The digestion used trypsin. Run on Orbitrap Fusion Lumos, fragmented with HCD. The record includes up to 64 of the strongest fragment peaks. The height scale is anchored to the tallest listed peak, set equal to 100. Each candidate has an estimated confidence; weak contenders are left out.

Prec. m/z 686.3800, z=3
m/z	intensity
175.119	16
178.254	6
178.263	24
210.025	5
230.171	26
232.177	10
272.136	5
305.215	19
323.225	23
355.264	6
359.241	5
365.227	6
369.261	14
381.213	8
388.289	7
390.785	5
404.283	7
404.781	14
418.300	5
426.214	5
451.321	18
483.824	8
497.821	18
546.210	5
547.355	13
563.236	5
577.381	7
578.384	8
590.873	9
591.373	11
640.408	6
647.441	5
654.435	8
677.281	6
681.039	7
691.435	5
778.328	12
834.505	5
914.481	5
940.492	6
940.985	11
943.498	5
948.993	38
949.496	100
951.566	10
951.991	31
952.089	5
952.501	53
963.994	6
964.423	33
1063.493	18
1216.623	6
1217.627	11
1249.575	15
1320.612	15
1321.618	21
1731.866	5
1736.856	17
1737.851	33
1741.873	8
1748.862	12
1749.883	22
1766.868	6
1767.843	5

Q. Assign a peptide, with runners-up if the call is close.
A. [TMTpro]-K[TMTpro]AWVSVTNNC[Carbamidomethyl]NR (confident)

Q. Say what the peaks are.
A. 175.119: y1+; 272.136: y2-NH3+; 305.215: cleaved tag; 369.261: b1++; 404.781: b2++; 497.821: b3++; 546.210: y4-NH3+; 547.355: b4++; 563.236: y4+; 590.873: b5++; 591.373: b5++ isotope; 640.408: b6++; 677.281: y5+; 778.328: y6+; 964.423: y8+; 1063.493: y9+; 1249.575: y10+; 1320.612: y11+; 1321.618: y11+ isotope